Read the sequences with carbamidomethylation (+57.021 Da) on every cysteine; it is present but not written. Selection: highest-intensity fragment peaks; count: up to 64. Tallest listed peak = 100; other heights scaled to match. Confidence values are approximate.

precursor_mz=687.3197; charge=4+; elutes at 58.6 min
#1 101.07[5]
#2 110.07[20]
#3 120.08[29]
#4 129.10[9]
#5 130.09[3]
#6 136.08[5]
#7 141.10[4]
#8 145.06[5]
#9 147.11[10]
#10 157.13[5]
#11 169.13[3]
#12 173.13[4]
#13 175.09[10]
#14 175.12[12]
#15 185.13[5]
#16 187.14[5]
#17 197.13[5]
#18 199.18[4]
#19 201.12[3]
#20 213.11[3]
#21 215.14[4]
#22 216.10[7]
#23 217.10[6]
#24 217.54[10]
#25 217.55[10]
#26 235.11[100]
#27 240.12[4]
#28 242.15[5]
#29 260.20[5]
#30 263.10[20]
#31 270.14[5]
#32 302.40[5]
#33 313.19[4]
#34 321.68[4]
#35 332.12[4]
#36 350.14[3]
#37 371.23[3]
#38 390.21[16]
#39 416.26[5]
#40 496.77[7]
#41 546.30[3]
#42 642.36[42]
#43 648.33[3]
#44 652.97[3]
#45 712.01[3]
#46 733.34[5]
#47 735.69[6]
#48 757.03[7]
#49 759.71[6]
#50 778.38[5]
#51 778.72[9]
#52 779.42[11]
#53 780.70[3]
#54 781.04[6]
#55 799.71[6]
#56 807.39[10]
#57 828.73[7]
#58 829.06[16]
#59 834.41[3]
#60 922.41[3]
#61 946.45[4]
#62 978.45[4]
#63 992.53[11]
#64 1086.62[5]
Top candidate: DFSGAAK[+114.0429]SHFECGM[+15.9949]VGGVHPEAAVR
Est. probability: 0.99
Lower-ranked matches: nothing close
Mass error: +4.0 ppm
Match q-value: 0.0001
Source protein: Ciliogenesis and planar polarity effector 1 (CPLANE1, Q9H799)
Order not shown by the fragments: D1-F2, S8-C12, G13-M14, G16-V18, P20-E21, A22-V24
Fragment assignments: 175.12 (y1), 416.26 (y4), 642.36 (y6), 321.68 (y6(2+)), 779.42 (y7), 390.21 (y7(2+)), 992.53 (y10), 496.77 (y10(2+)), 546.30 (y11(2+)), 648.33 (y13(2+)), 978.45 (y18(2+)), 733.34 (y19(3+)), 757.03 (y20(3+)), 780.70 (y21(3+)), 799.71 (y22(3+)), 828.73 (y23(3+)), 263.10 (b2), 350.14 (b3), 946.45 (y18-CH4SO(2+)), 332.12 (b3-H2O), 235.11 (a2), 145.06 (internal-SG), 216.10 (internal-SGA), 242.15 (internal-AAV), 313.19 (internal-VGGV), 110.07 (imm H), 120.08 (imm F), 781.04 (y21(3+) iso1), 829.06 (y23(3+) iso1)

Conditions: Sampled organism(s): Homo sapiens. The sample: strain: U2OS; material: cells; treatment: MG132 (proteasome inhibitor); dose: 10 µM; time: 4 h; medium: DMEM with 10% fetal bovine serum; extract: diGly (K-ε-GG) antibody enrichment; fraction: pool P1. Protease: trypsin. The mass spectrometer used was Q Exactive, with HCD as the fragmentation method.